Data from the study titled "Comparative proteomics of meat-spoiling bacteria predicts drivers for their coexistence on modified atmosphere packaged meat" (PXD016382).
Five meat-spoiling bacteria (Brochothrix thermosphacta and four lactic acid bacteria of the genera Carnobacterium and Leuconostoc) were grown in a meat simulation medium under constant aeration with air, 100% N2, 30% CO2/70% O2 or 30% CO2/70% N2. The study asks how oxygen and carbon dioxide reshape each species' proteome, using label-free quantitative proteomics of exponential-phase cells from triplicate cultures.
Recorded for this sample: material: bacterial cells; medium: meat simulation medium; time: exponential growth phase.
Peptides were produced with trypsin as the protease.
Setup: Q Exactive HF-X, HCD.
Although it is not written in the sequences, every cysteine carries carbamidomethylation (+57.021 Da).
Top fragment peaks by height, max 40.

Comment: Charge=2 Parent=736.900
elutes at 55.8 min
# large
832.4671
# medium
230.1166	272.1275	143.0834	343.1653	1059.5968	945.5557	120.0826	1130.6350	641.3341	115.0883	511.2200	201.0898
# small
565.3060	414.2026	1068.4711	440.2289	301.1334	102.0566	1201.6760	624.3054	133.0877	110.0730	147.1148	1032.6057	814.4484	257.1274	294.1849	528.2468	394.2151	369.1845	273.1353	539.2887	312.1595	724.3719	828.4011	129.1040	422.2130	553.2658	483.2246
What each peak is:
- imm E, 102.0566
- a2+, 115.0883
- imm F, 120.0826
- y1-H2O+, 129.1040
- b2+, 143.0834
- y1+, 147.1148
- int. AE, 201.0898
- int. AAN, 257.1274
- b3+, 272.1275
- y2+, 294.1849
- b4+, 343.1653
- b5+, 414.2026
- b6-NH3+, 511.2200
- b6+, 528.2468
- int. PGLGDV, 539.2887
- y5+, 565.3060
- b7-NH3+, 624.3054
- b7+, 641.3341
- y8-H2O+, 814.4484
- y8+, 832.4671
- y9+, 945.5557
- y10+, 1059.5968
- y11+, 1130.6350
- y12+, 1201.6760
ID: AAEAANLPGLGDVFK
P(correct): 99%
Elemental formula: C66H105N17O21
Calculated monoisotopic mass: 1471.7671 Da
Share of listed intensity explained: 74%
Cleavages seen: 9 of 14
Protein: Large ribosomal subunit protein uL10 (rplJ, A0AAW9JVB0)
Location: 64-78
Taxon: Carnobacterium maltaromaticum
Observed mass: 1471.785 Da
Stretches of unproven order: P8-L10, G11-V13